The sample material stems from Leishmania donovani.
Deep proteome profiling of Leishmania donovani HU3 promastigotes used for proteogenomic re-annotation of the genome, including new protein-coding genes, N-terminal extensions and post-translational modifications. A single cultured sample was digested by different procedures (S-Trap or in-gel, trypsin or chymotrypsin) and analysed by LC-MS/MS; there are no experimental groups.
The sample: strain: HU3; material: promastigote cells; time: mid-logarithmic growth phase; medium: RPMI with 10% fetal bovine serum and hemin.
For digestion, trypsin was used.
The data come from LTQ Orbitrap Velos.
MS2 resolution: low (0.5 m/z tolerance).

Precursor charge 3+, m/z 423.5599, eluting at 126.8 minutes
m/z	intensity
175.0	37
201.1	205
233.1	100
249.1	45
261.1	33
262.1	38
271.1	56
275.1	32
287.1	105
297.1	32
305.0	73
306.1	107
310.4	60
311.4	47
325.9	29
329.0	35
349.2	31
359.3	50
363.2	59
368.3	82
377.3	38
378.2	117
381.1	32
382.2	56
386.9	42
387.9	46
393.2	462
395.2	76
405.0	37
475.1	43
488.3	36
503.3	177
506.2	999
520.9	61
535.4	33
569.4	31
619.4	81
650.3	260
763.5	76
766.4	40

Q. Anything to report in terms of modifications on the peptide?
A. No, there is none to report.

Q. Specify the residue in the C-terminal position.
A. Arginine, R.

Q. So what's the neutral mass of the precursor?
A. 1267.658 Da, the result of (m/z minus 1.00728) times 3.

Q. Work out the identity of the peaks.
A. 506.2 [y4] | 393.2 [y3] | 650.3 [b5] | 201.1 [a2] | 503.3 [b4] | 306.1 [y2] | 287.1 [b7-H2O^3+] | 619.4 [y5] | 763.5 [b6] | 520.9 [y8^2+] | 310.4 [y5^2+] | 382.2 [b6^2+] | 766.4 [y6] | 488.3 [y4-H2O]

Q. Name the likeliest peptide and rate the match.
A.
1. DLHHFILSMR - confident

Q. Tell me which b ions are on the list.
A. b4, b5 and b6.

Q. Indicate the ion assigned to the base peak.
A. At m/z 506.2: y4, corresponding to the last 4 residues (LSMR), charge 1+.